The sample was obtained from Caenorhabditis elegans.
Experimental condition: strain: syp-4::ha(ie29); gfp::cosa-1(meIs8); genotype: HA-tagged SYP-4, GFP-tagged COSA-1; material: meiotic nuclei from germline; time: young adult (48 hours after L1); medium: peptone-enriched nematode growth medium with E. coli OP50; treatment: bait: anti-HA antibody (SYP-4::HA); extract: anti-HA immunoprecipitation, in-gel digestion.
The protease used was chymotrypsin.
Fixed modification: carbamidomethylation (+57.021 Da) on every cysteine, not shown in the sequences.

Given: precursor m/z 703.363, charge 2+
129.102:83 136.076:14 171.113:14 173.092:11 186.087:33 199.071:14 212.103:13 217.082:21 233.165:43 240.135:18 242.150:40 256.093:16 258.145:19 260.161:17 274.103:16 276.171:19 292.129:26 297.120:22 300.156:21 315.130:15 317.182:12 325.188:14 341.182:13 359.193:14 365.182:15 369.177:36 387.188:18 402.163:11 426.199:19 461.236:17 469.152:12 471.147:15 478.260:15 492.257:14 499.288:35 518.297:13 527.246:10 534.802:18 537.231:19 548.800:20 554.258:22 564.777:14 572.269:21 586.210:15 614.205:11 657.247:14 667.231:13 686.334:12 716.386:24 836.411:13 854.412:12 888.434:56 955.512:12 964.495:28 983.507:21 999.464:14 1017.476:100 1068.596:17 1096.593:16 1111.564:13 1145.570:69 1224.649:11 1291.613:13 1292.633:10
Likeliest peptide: LFKEGDRHLQY [99%]
Mods: none; Molecular formula: C64H96N18O18; Intensity explained: 36%; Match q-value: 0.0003; Precursor neutral mass: 1404.711 Da; Order not fixed by the main ion series: G5-D6, R7-H8
Peak labels: 136.076 -> imm. Y, 233.165 -> a2, 292.129 -> y2-H2O, 492.257 -> b8++, 518.297 -> b4, 548.800 -> b9++, 564.777 -> y9-NH3++, 716.386 -> y5, 888.434 -> y7, 955.512 -> a8, 983.507 -> b8, 999.464 -> y8-H2O, 1017.476 -> y8, 1068.596 -> a9, 1096.593 -> b9, 1145.570 -> y9, 1224.649 -> b10, 1292.633 -> y10